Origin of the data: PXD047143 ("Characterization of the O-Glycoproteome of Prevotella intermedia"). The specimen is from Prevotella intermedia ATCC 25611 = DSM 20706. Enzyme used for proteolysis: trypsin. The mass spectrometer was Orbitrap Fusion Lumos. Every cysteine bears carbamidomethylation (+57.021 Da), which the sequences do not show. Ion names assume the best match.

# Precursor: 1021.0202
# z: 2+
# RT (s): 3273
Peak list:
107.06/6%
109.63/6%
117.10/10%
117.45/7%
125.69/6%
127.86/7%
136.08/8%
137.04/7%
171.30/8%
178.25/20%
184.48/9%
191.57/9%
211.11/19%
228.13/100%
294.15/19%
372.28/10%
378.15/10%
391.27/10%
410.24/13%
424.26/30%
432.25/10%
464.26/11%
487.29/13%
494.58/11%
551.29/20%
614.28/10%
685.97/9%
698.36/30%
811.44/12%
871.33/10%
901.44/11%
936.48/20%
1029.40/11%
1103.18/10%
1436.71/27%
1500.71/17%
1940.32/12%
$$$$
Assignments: 211.11 (b2-NH3), 228.13 (b2), 294.15 (y2), 424.26 (b4-H2O), 464.26 (y4), 487.29 (y5-CH4SO), 551.29 (y5), 698.36 (y6), 811.44 (y7), 1436.71 (y13-CH4SO), 1500.71 (y13)
Possible sequences:
#1 VQITVSEDMVQLFSGIM[+15.9949]K | probable
Theoretical neutral mass: 2040.0272 Da
Error: -0.6 ppm
Matched intensity: 53%
Observed mass: 2040.026 Da
Stretches of unproven order: V1-Q2, I3-V5, S6-Q11, G15-I16, M17-K18